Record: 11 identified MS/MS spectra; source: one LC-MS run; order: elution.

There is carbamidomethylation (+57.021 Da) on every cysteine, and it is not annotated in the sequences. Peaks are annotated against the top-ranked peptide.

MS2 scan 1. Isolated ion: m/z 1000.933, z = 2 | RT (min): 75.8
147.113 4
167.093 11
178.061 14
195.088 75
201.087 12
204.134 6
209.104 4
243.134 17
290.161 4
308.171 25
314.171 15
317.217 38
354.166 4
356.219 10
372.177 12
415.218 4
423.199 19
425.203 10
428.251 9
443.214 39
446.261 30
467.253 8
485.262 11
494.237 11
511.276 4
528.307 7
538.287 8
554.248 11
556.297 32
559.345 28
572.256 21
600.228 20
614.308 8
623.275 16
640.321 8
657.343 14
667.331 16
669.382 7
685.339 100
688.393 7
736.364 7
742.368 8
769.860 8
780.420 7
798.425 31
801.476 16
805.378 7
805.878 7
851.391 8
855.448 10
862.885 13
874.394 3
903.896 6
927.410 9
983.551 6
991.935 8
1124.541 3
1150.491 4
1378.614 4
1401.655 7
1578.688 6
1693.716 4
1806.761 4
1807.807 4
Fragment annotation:
y5	600.228
y9	1150.491
y11	1378.614
y13	1578.688
y14	1693.716
y15	1806.761
y15++	903.896
b2	195.088
b3	308.171
b4	423.199
b5	494.237
b6	623.275
b7	736.364
b8	851.391
b12	1401.655
b13++	769.860
b14++	805.378
b15++	862.885
b16++	927.410
b3-H2O	290.161
b10-H2O	1124.541
a2	167.093
p-H2O++	991.935
int(AEL)	314.171
b14++ iso1	805.878
Plausible peptides:
1) GHLDAELDKYMQHADEE, high
Source protein: Chromatin target of PRMT1 protein C-terminal domain-containing protein (NEMVEDRAFT_v1g129706, A7SS97)
Residues: 36-52
Order taken from the database: G1-H2, K9-Q12

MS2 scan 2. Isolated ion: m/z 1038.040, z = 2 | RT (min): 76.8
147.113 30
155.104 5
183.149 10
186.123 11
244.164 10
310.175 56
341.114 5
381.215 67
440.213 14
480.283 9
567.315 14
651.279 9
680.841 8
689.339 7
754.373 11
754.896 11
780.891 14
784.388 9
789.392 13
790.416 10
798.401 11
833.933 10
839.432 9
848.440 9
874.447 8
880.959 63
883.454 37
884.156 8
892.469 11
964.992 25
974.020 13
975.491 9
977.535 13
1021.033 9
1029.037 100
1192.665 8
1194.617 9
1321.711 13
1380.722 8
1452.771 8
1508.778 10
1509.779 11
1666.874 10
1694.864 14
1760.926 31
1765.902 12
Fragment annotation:
y1	147.113
y2	310.175
y3	381.215
y4	480.283
y5	567.315
y10	1192.665
y11	1321.711
y15	1760.926
y15++	880.959
b7	754.373
b13	1508.778
b13++	754.896
b14++	798.401
b15	1694.864
b16	1765.902
b16++	883.454
b17++	964.992
b12-H2O++	689.339
b14-H2O++	789.392
b15-NH3++	839.432
b16-H2O++	874.447
a15	1666.874
p-H2O++	1029.037
int(GK)	186.123
int(PLND)	440.213
b13 iso1	1509.779
Plausible peptides:
1) EGKPLNDEERNLLSVAYK, fairly high
Source protein: 14-3-3 domain-containing protein (NEMVEDRAFT_v1g165473, A7S252)
Residues: 40-57
Order taken from the database: E1-K3, P4-D7, E9-L13

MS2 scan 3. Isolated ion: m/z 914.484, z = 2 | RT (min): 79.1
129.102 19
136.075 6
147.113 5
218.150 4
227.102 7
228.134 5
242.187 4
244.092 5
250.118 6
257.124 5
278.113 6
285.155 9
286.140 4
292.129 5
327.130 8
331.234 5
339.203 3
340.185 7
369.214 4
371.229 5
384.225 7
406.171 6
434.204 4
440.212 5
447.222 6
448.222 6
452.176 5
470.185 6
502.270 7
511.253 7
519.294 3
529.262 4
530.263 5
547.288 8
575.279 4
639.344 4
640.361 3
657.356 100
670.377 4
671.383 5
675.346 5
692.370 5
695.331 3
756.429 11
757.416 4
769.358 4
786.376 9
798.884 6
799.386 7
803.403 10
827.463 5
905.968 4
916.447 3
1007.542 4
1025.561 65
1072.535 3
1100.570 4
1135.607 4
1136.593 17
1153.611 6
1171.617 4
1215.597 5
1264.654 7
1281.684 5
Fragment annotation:
y1	147.113
y2	218.150
y3	331.234
y7	657.356
y8	756.429
y9	827.463
y11	1025.561
y12	1153.611
y13	1281.684
b4	384.225
b5	547.288
b6	675.346
b7	803.403
b10	1072.535
b11	1171.617
y7-H2O	639.344
y12-H2O	1135.607
y12-NH3	1136.593
y13-NH3	1264.654
b5-NH3	530.263
b7-NH3	786.376
a2	129.102
a3	242.187
a5	519.294
p-NH3++	905.968
int(IN)	228.134
int(NY-CO)	250.118
int(QQ)	257.124
int(NY)	278.113
int(GIN)	285.155
int(GDL)	286.140
int(YQ)	292.129
int(PGGD)	327.130
int(PTAV)	369.214
int(NYQ)	406.171
int(PGGDL)	440.212
int(GINY)	448.222
int(PGGDLA)	511.253
imm(Y)	136.075
Plausible peptides:
1) VGINYQQPTAVPGGDLAK, high
Source protein: Tubulin alpha chain (NEMVEDRAFT_v1g234521, A7RUX0)
Residues: 318-335
Order taken from the database: V1-N4, P8-T9, P12-D15

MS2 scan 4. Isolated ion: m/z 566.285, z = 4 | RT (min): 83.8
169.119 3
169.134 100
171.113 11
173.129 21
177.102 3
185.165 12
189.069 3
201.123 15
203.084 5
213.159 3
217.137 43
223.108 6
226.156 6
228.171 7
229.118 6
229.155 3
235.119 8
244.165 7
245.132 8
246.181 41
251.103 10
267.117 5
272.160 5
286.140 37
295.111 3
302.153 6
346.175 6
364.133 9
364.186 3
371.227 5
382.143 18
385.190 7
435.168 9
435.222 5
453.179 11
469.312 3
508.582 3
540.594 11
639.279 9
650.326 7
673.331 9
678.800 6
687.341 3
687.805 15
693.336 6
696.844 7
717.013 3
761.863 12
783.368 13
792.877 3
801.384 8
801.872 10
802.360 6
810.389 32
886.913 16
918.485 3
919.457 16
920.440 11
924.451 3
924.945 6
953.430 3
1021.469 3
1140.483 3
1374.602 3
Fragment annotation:
y2	246.181
y7	783.368
y8	920.440
y9	1021.469
y13++	693.336
y14++	761.863
y15++	810.389
y15+++	540.594
y17++	924.451
y19+++	673.331
y20+++	717.013
b2	245.132
b3	302.153
y2-H2O	228.171
y2-NH3	229.155
y15-H2O++	801.384
y15-NH3++	801.872
a2	217.137
int(GLD)	286.140
y17++ iso1	924.945
Plausible peptides:
1) LMGLDLPHGGHLTHGFMSDVK, high
Source protein: glycine hydroxymethyltransferase (NEMVEDRAFT_v1g184037, A7S060)
Residues: 151-171
Order taken from the database: D5-L6, G9-L12, G15-D19, V20-K21

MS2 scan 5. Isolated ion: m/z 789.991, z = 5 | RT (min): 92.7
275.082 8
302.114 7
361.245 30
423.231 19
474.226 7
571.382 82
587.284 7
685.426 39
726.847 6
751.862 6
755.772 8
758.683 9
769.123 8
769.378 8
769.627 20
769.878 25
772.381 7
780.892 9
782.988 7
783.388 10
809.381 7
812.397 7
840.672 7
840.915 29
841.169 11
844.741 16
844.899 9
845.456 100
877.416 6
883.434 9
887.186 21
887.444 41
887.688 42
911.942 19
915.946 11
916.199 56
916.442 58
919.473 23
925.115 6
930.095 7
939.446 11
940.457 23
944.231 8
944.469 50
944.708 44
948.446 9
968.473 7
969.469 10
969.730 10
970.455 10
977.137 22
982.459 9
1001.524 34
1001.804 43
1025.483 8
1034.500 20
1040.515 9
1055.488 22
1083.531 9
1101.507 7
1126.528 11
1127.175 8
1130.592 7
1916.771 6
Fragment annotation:
y3	361.245
y5	571.382
y6	685.426
y7	845.456
y7++	423.231
y10	1130.592
b5	587.284
b14++	812.397
b18++	1055.488
b27+++	1034.500
Plausible peptides:
1) ATLDWLEHNQSAEKEEIDAHQKELEGVCNPIITK, fairly high
Source protein: Heat shock protein 70 (NEMVEDRAFT_v1g195315, A7T144)
Residues: 577-610
Order taken from the database: A1-W5, L6-K14, E15-D18, A19-L24, E25-V27, P30-I31, I32-K34

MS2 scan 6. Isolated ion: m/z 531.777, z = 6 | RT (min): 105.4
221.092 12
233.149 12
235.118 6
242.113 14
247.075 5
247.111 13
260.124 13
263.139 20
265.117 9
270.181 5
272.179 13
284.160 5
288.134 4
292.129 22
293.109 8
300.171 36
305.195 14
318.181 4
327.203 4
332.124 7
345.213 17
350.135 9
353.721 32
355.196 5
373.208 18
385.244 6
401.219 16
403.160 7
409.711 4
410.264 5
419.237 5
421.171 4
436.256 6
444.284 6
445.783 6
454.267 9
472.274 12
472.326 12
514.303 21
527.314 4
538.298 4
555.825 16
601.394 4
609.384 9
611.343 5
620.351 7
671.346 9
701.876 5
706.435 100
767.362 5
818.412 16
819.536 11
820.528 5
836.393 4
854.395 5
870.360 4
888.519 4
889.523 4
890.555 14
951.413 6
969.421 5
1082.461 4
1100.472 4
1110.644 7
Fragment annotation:
y4	472.326
y5	609.384
y5++	305.195
y6	706.435
y6++	353.721
y7++	410.264
y8	890.555
y8++	445.783
y9++	527.314
y10	1110.644
y10++	555.825
y11++	620.351
y12++	701.876
y14+++	538.298
b3	260.124
b4	373.208
b5	472.274
y6-NH3++	345.213
y11-H2O++	611.343
b3-H2O	242.113
b4-H2O	355.196
b5-H2O	454.267
a5	444.284
int(GY)	221.092
int(PH)	235.118
int(VM[Oxidation])	247.111
int(GIV)	270.181
int(GYA)	292.129
int(YEG-H2O)	332.124
int(YEG)	350.135
int(ALPH)	419.237
int(EGYA)	421.171
Plausible peptides:
1) TTGIVM[Oxidation]DSGDGVSHTVPIYEGYALPHAILR, fairly high
Source protein: Actin (NEMVEDRAFT_v1g210933, A7SEA7)
Residues: 149-178
Order taken from the database: T1-G3, M6-V16, P17-I18, A27-R30

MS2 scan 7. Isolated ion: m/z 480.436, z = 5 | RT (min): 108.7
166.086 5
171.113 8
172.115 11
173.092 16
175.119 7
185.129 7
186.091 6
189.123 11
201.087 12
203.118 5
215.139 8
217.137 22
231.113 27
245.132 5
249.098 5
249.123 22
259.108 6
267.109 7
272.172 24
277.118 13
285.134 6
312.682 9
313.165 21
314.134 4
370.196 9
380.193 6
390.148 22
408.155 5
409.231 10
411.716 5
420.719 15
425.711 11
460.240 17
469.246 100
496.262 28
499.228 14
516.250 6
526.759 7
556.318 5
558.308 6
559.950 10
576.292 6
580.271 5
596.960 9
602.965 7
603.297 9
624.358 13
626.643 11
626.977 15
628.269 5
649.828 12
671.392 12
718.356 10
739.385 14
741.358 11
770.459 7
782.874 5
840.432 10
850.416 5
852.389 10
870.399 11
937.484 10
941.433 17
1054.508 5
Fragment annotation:
y1	175.119
y2	272.172
y3	409.231
y4	496.262
y5	624.358
y5++	312.682
y6	739.385
y6++	370.196
y7	840.432
y7++	420.719
y8	937.484
y8++	469.246
y8+++	313.165
y9++	526.759
y10++	576.292
y11++	649.828
y12++	718.356
y13++	782.874
y14+++	559.950
y15+++	602.965
y16+++	626.643
b2	277.118
b3	408.155
y7-H2O++	411.716
y8-H2O++	460.240
b2-H2O	259.108
b3-H2O	390.148
a2	249.123
int(AE-CO)	173.092
int(LA)	185.129
int(AE)	201.087
int(ML-CO)	217.137
int(ML)	245.132
int(EH-H2O)	249.098
int(EH)	267.109
int(HF)	285.134
int(DPT)	314.134
int(IEH)	380.193
int(HFVD)	499.228
y15+++ iso1	603.297
y16+++ iso1	626.977
Plausible peptides:
1) EFMLAEIEHFVDPTDKSHPR, high
Source protein: Glycine--tRNA ligase (NEMVEDRAFT_v1g162025, A7RRU7)
Residues: 291-310
Order taken from the database: E1-F2

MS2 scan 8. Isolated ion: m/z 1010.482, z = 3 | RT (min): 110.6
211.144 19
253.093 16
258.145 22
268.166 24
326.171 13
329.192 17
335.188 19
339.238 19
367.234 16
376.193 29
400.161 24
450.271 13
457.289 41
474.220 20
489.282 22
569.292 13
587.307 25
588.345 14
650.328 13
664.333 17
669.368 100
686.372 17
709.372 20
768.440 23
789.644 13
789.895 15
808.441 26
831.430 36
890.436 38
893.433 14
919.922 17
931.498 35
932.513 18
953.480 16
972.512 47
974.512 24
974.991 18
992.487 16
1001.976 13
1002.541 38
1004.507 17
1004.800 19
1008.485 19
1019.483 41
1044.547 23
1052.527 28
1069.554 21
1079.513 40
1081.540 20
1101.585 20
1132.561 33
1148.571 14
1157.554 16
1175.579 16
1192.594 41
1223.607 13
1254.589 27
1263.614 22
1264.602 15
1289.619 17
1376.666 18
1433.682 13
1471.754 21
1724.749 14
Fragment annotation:
y3	376.193
y4	489.282
y5	588.345
y7	831.430
y9	1044.547
y10	1175.579
y11	1289.619
y12	1376.666
b2	253.093
b3	400.161
b6	709.372
b7	808.441
b10	1223.607
y10-H2O	1157.554
b11-NH3	1263.614
p-NH3+++	1004.800
Plausible peptides:
1) DHFPLVVWQTGSGTQSNMNVNEVISNR, fairly high
Source protein: fumarate hydratase (NEMVEDRAFT_v1g237597, A7SYK1)
Residues: 122-148
Order taken from the database: D1-H2, P4-V6, W8-T10, G11-Q15, N19-V20, N21-E22, S25-R27

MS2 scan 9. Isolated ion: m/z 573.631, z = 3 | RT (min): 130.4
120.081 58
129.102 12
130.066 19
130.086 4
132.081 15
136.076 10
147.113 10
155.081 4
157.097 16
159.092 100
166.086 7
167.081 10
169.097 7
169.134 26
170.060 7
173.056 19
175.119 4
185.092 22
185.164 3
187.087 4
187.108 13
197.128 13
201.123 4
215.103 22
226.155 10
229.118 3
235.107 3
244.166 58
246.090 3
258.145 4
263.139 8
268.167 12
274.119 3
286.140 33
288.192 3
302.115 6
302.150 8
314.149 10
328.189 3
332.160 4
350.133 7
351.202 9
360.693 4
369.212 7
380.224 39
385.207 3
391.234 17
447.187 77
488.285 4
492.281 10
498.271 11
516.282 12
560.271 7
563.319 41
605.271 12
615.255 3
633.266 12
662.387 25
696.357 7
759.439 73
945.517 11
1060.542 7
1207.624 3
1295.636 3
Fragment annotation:
y1	147.113
y2	244.166
y3	391.234
y4	492.281
y5	563.319
y6	662.387
y7	759.439
y7++	380.224
y8	945.517
y9	1060.542
y10	1207.624
y12++	696.357
b2	215.103
b3	328.189
y1-H2O	129.102
y1-NH3	130.086
y2-H2O	226.155
a2	187.108
int(PS-CO)	157.097
int(PS-H2O)	167.081
int(PV-CO)	169.134
int(PS)	185.092
int(PV)	197.128
int(DI-CO)	201.123
int(DI)	229.118
int(SF)	235.107
int(PVA)	268.167
int(DW-CO)	274.119
int(DW)	302.115
int(PSF-H2O)	314.149
int(PSF)	332.160
int(SFD)	350.133
int(PVAT)	369.212
int(PSFD)	447.187
int(PVATF)	516.282
int(PSFDW)	633.266
imm(F)	120.081
imm(W)	159.092
Plausible peptides:
1) VDIPSFDWPVATFPK, high
Source protein: (S)-3-amino-2-methylpropionate transaminase (NEMVEDRAFT_v1g227385, A7SPT6)
Residues: 191-205
Order taken from the database: V1-D2, P4-S5

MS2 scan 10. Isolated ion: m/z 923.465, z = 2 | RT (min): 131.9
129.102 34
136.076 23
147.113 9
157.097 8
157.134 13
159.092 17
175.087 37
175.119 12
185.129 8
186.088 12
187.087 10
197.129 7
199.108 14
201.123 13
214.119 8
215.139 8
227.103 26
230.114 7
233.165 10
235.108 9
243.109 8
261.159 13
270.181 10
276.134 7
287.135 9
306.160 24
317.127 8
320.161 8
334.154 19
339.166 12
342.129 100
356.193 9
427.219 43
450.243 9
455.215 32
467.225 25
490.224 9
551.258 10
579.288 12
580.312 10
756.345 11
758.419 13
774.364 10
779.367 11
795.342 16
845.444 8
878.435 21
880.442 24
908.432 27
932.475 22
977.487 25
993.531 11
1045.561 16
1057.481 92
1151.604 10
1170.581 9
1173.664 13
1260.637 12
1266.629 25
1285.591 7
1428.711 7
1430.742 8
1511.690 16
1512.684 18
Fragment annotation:
y1	175.119
y3	450.243
y4	579.288
y7	880.442
y8	993.531
y10	1151.604
y11	1266.629
b3	339.166
b4	467.225
b5	580.312
a2	197.129
Plausible peptides:
1) [Gln->pyro-Glu]-QLNQIDGTLSTIEFQR, fairly high
Source protein: Charged multivesicular body protein 4b (NEMVEDRAFT_v1g239385, A7RMK0)
Residues: 71-86
Order taken from the database: Q1-N3, G7-T8, S10-I12, F14-Q15

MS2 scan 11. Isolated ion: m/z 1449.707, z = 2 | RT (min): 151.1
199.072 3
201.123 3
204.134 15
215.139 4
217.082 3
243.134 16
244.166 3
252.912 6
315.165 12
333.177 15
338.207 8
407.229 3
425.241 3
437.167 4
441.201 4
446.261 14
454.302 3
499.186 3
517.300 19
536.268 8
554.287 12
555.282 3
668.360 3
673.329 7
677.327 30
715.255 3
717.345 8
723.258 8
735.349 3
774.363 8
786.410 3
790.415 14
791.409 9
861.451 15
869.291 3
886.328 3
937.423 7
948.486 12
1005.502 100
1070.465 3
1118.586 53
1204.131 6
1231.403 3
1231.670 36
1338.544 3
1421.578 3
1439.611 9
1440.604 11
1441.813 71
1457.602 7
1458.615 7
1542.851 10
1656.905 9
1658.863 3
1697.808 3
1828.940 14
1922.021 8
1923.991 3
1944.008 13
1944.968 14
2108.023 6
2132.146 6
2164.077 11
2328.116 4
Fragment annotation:
y2	204.134
y3	333.177
y4	446.261
y5	517.300
y6	677.327
y7	790.415
y8	861.451
y9	948.486
y10	1005.502
y11	1118.586
y12	1231.670
y14	1441.813
y15	1542.851
y16	1656.905
y18	1828.940
y19	1944.008
y21	2164.077
b2	243.134
b6	735.349
b9	1070.465
b13	1457.602
y3-H2O	315.165
b3-H2O	338.207
b4-H2O	425.241
b5-H2O	554.287
b6-H2O	717.345
b7-H2O	774.363
b8-H2O	937.423
b12-H2O	1338.544
b13-H2O	1439.611
b13-NH3	1440.604
a2	215.139
int(SE-H2O)	199.072
int(LS)	201.123
int(SE)	217.082
int(SEYG)	437.167
int(YGYD)	499.186
b13 iso1	1458.615
Plausible peptides:
1) ELLSEYGYDGDNTPIIIGSALCALEGK, high
Source protein: Elongation factor Tu (NEMVEDRAFT_v1g229673, A7S8T2)
Residues: 164-190
Order taken from the database: E1-L2, L3-Y6, G7-Y8, G10-D11, P14-I15, G26-K27

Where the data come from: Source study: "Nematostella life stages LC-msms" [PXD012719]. organism=Nematostella vectensis. The proteins were cleaved with trypsin. Precursors were fragmented using HCD; instrument: Q Exactive.